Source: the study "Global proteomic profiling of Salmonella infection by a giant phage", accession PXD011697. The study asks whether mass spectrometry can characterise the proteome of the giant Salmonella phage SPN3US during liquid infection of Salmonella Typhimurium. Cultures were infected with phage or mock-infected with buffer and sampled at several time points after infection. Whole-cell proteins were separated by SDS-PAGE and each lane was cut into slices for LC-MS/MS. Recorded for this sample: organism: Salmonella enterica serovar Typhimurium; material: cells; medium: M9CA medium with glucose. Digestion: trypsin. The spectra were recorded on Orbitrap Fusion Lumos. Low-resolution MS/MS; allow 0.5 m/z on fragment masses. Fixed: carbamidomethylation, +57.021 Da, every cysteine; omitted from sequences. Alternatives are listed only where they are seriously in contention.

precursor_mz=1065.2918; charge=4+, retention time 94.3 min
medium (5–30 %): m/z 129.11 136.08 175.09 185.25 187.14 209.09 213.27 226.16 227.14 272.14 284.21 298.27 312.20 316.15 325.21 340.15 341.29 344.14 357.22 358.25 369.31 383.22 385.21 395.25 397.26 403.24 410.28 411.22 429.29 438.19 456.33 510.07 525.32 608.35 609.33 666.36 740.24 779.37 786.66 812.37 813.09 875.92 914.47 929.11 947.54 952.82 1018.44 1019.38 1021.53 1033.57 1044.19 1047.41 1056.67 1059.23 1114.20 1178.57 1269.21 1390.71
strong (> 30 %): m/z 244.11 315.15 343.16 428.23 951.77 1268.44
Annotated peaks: {"b18++": 951.77, "b4": 343.16, "a4": 315.15, "b3": 244.11, "y33+++": 1268.44, "a5": 428.23, "b5": 456.33, "b3-H2O": 226.16, "y3": 403.24, "y1": 175.09, "b4-H2O": 325.21, "y9": 1018.44, "y19++": 1114.20, "a6": 525.32, "y9 isotope": 1019.38, "y3-H2O": 385.21, "b5-H2O": 438.19, "b2": 129.11, "b7++": 341.29}
Best candidate: AGDVIPQVVNVVLSERPEETRPIVFPTHCPVCGSDVER (0.90)
Modified residues: only the fixed ones
Formula: C184H297N53O59S2
Calculated monoisotopic mass: 4257.1311 Da
Mass error: +1.7 ppm
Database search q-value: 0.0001
Order taken from the database: A1-G2, P6-Q7, V8-E18, T20-C29, P30-D35, V36-E37